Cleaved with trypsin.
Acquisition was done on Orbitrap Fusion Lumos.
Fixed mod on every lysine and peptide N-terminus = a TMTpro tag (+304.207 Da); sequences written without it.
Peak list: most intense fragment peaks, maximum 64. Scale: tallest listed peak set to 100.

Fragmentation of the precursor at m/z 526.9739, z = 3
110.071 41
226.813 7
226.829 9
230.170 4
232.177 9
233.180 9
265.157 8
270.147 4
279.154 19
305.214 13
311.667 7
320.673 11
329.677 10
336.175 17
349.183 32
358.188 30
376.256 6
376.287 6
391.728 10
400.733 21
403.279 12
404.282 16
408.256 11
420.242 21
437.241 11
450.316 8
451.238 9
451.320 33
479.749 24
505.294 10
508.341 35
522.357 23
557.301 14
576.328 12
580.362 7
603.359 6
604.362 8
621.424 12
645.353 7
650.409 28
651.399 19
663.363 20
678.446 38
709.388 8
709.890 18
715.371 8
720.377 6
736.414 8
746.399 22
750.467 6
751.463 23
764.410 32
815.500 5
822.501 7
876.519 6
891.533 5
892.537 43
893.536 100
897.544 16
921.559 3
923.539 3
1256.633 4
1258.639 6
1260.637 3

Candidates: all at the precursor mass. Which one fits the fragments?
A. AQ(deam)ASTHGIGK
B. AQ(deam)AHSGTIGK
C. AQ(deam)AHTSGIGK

A: AQ(deam)ASTHGIGK.

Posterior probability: 99%
Peak annotations:
immonium H: 110.071
whole tag: 305.214
y5^2: 408.256
b6^2: 451.238
y1: 451.320
b7^2: 479.749
b2: 505.294
y2: 508.341
b3: 576.328
y3: 621.424
b4-H2O: 645.353
b4: 663.363
y4: 678.446
a5: 736.414
b5-H2O: 746.399
b5: 764.410
y5: 815.500